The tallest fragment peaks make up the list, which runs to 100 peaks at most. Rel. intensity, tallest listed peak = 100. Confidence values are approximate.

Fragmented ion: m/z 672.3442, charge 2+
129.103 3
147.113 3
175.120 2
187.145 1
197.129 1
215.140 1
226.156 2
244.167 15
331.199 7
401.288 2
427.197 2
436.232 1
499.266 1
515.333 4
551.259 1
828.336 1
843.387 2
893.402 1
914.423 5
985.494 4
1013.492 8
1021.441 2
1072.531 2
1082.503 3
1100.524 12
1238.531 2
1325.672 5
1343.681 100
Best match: VAEREEEAVSPK - 90%
Modifications: none; Mass error: +0.7 ppm; Bond coverage: 5 of 11; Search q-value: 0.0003; Protein's organism: Enterobacter cloacae; Order not shown by the fragments: V1-E7
Explained peaks: 129.103: y1-H2O; 147.113: y1; 226.156: y2-H2O; 244.167: y2; 331.199: y3; 843.387: b7; 914.423: b8; 985.494: a9; 1013.492: b9; 1072.531: a10; 1100.524: b10; 1343.681: prec

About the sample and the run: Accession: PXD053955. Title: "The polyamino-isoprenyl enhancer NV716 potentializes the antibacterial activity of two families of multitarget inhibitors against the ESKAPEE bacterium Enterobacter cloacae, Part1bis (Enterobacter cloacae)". The sample originates from Enterobacter cloacae. Conditions of this sample: strain: ATCC 23355; material: cell lysate; extract: streptavidin enrichment of click-labelled proteins. Enzyme: trypsin. Run on Q Exactive Plus. Note that fragments of known charge are reported as if singly charged.